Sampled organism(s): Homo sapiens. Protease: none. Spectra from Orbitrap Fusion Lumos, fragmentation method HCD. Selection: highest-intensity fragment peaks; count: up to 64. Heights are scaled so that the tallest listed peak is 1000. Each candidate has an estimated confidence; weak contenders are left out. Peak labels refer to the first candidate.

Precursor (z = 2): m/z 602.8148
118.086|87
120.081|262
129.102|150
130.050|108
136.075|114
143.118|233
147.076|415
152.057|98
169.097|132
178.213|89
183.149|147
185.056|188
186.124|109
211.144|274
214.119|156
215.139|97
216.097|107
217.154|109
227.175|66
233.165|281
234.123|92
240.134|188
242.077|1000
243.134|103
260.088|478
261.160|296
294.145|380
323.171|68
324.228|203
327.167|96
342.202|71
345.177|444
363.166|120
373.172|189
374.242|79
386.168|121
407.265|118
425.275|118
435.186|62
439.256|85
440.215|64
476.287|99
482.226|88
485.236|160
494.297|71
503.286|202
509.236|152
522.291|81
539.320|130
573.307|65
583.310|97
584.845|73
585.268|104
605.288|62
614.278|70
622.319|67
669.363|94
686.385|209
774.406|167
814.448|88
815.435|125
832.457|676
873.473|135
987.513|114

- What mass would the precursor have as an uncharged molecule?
  1203.615 Da [(m/z − 1.00728) × 2].

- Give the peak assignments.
  147.076: y1 | 294.145: y2 | 509.236: y4 | 622.319: y5 | 832.457: y7 | 260.088: b3 | 373.172: b4 | 583.310: b6 | 130.050: y1-NH3 | 605.288: y5-NH3 | 814.448: y7-H2O | 815.435: y7-NH3 | 185.056: b2-H2O | 242.077: b3-H2O | 345.177: a4 | 324.228: internal IPL | 363.166: internal TNF | 425.275: internal PLLT | 539.320: internal PLLTN | 686.385: internal PLLTNF | 120.081: Imm-F

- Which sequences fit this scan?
  * DSGIPLLTNFQ: 0.99

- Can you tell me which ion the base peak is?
  The ion b3-H2O gives the peak at m/z 242.077; it corresponds to the first 3 residues (DSG), charge 1+ after loss of water.

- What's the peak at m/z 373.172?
  m/z 373.172, ion b4, the first 4 residues (DSGI), charge 1+.

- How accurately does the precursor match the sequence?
  The error is +1.2 ppm, given a calculated m/z of 602.8141.